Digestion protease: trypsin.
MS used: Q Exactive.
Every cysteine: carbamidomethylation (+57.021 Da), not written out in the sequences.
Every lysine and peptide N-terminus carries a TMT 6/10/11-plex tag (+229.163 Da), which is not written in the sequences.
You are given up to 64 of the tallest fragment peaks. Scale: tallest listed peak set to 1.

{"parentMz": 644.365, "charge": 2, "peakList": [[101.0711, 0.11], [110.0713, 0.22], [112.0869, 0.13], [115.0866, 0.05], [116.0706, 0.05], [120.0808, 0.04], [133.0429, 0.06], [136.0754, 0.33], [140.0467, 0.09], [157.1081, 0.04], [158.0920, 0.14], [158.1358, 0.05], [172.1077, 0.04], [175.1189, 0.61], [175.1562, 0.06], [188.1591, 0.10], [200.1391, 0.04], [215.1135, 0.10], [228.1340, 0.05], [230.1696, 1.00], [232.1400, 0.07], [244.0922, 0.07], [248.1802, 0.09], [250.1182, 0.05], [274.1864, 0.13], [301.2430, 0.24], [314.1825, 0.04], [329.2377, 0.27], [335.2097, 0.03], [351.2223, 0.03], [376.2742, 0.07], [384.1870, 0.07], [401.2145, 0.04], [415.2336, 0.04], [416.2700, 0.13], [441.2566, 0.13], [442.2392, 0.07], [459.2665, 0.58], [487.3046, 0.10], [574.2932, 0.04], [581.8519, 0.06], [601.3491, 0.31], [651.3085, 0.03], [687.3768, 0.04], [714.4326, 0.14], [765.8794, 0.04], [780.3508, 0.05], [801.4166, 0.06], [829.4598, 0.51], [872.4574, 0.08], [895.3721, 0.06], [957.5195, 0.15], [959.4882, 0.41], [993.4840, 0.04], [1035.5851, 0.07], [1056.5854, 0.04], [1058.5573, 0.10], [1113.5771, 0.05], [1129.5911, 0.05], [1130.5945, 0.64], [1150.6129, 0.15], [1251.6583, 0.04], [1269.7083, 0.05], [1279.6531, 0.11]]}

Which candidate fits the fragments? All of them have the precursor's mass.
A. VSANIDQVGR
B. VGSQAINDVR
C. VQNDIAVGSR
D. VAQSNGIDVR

A = VSANIDQVGR.

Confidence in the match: very high, 99%
Interpreted peaks:
| m/z | ion |
|---|---|
| 101.0711 | imm Q |
| 112.0869 | imm R-NH3 |
| 157.1081 | y1-H2O+ |
| 158.0920 | y1-NH3+ |
| 175.1189 | y1+ |
| 200.1391 | internal NI-CO |
| 215.1135 | y2-NH3+ |
| 228.1340 | internal NI |
| 230.1696 | whole tag |
| 232.1400 | y2+ |
| 244.0922 | internal DQ |
| 301.2430 | a1+ |
| 314.1825 | y3-NH3+ |
| 329.2377 | b1+ |
| 401.2145 | y7++ |
| 416.2700 | b2+ |
| 441.2566 | y4-H2O+ |
| 442.2392 | y4-NH3+ |
| 459.2665 | y4+ |
| 487.3046 | b3+ |
| 574.2932 | y5+ |
| 601.3491 | b4+ |
| 687.3768 | y6+ |
| 714.4326 | b5+ |
| 801.4166 | y7+ |
| 829.4598 | b6+ |
| 872.4574 | y8+ |
| 957.5195 | b7+ |
| 959.4882 | y9+ |
| 1056.5854 | b8+ |